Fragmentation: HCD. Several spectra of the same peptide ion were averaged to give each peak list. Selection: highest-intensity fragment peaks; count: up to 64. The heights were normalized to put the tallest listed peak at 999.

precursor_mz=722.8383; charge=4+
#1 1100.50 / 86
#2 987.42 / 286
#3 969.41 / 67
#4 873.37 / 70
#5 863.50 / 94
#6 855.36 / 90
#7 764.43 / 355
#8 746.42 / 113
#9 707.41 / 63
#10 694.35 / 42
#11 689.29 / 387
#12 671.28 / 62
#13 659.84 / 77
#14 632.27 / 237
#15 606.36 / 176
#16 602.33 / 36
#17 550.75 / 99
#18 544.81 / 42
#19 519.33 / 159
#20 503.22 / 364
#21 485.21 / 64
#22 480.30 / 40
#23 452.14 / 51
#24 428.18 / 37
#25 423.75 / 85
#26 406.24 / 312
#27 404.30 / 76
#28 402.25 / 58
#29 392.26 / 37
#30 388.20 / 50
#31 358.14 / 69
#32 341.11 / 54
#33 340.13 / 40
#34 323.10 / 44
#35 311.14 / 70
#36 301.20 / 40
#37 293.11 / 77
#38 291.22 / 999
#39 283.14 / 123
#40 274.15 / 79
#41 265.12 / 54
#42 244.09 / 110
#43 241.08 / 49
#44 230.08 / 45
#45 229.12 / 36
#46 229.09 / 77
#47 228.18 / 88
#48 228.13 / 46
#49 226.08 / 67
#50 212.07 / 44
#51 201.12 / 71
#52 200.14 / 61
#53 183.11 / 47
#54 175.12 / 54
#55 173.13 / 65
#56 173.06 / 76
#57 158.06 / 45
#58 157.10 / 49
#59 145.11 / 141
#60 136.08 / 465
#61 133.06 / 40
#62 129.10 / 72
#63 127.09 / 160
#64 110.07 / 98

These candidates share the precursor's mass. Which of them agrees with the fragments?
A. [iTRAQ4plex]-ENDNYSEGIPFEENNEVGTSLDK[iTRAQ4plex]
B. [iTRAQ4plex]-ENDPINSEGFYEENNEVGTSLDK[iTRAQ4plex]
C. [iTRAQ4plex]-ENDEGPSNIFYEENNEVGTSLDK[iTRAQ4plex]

It's C: [iTRAQ4plex]-ENDEGPSNIFYEENNEVGTSLDK[iTRAQ4plex]. Count of matched b and y ions: 10 for A, 11 for B and 15 for C.

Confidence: near certain
Annotation: 129.10: int VG-CO, 136.08: imm. Y, 145.11: whole tag, 157.10: int VG, 173.13: int SL-CO, 183.11: int SL-H2O, 200.14: int NI-CO, 201.12: int SL, 226.08: int EN-H2O, 228.13: int NI, 229.09: int NN, 229.12: int EV, 230.08: int ND, 244.09: int EN, 265.12: int YE-CO, 274.15: b1, 283.14: int FY-CO, 291.22: y1, 293.11: int YE, 311.14: int FY, 340.13: int ENN-H2O, 358.14: int ENN, 388.20: b2, 406.24: y2, 485.21: b3-H2O, 503.22: b3, 519.33: y3, 606.36: y4, 632.27: b4, 671.28: b5-H2O, 689.29: b5, 707.41: y5, 746.42: y6-H2O, 764.43: y6, 855.36: b7-H2O, 863.50: y7, 873.37: b7, 969.41: b8-H2O, 987.42: b8, 1100.50: b9